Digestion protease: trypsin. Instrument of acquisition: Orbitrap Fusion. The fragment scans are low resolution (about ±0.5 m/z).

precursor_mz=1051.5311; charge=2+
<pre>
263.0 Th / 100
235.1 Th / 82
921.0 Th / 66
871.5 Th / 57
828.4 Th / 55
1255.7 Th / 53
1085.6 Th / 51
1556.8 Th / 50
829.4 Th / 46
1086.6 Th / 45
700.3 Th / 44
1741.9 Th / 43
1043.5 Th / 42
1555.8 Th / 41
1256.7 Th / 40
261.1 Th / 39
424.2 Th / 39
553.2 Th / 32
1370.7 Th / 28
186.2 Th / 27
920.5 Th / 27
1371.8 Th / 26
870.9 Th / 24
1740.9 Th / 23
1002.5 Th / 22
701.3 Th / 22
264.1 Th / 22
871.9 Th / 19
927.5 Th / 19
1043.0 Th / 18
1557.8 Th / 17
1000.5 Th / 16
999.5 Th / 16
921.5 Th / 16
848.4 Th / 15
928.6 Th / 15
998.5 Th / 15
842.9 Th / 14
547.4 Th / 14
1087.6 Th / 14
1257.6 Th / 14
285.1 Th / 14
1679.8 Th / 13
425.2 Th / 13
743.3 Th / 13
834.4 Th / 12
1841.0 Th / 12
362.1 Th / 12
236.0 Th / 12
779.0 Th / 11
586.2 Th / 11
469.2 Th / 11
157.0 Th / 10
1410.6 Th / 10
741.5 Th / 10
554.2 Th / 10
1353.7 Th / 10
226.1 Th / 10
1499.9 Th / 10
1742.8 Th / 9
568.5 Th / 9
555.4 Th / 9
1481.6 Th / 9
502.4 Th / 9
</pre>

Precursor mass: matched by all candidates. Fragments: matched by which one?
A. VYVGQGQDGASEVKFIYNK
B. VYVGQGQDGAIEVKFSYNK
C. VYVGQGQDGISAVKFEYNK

Answer C: VYVGQGQDGISAVKFEYNK.

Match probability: 0.99
Annotated peaks: 235.1 (a2+), 261.1 (y2+), 263.0 (b2+), 362.1 (b3+), 424.2 (y3+), 425.2 (y3+ M+1), 547.4 (b5+), 553.2 (y4+), 554.2 (y4+ M+1), 586.2 (b6-H2O+), 700.3 (y5+), 701.3 (y5+ M+1), 828.4 (y6+), 842.9 (y15++), 870.9 (y16++), 920.5 (y17++), 927.5 (y7+), 998.5 (y8+), 999.5 (b10-H2O+), 1000.5 (b10-NH3+), 1002.5 (y18++), 1043.5 (parent-NH3++), 1085.6 (y9+), 1255.7 (y11+), 1256.7 (y11+ M+1), 1353.7 (y12-NH3+), 1370.7 (y12+), 1371.8 (y12+ M+1), 1555.8 (y14+), 1556.8 (y14+ M+1), 1740.9 (y16+)